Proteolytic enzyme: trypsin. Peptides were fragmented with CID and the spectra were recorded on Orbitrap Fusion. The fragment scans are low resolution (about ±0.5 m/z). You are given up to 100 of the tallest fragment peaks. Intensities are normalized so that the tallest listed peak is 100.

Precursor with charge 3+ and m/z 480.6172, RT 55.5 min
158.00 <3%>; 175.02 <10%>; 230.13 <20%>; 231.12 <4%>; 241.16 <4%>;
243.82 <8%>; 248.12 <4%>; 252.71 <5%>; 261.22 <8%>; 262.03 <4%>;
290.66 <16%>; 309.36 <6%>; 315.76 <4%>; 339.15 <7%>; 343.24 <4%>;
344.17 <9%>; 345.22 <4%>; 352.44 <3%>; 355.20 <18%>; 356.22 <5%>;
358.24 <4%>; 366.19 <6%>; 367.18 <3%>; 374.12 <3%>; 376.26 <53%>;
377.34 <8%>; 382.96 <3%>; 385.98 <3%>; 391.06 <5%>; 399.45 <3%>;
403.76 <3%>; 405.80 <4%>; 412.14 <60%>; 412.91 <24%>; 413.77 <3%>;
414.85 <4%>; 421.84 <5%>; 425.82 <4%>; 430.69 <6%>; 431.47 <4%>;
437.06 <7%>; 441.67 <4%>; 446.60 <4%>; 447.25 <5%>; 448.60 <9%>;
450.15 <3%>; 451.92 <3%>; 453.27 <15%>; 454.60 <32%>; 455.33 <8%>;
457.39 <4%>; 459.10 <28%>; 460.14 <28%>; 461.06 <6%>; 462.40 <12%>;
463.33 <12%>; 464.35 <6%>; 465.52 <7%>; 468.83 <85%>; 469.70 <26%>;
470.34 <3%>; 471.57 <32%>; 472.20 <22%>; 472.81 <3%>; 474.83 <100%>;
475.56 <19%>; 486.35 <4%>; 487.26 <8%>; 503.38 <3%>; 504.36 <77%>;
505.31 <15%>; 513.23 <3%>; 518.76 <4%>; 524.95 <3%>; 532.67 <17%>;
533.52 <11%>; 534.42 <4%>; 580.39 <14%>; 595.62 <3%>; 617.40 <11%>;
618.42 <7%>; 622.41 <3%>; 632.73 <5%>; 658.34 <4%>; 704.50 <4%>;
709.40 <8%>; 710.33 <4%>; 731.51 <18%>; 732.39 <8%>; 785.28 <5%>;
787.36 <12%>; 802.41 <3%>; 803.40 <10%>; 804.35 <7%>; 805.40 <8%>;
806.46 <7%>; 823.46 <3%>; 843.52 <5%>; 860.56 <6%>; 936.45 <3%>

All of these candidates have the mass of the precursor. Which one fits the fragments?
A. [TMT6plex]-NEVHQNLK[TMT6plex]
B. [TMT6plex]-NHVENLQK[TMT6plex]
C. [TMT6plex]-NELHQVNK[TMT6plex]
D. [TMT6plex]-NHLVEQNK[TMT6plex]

Choice B ([TMT6plex]-NHVENLQK[TMT6plex]). How many b and y ions does each candidate match? 8 for A, 20 for B, 6 for C and 9 for D.

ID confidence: 99%
Fragment matches: b3(2+) at 290.66; b1 at 344.17; b4(2+) at 355.20; y1 at 376.26; y1 iso1 at 377.34; b5(2+) at 412.14; a2 at 453.27; b6(2+) at 468.83; p-H2O(3+) at 474.83; y2 at 504.36; y2 iso1 at 505.31; b7(2+) at 532.67; b3 at 580.39; y3 at 617.40; b4 at 709.40; b4 iso1 at 710.33; y4 at 731.51; y4 iso1 at 732.39; b5 at 823.46; y5 at 860.56; b6 at 936.45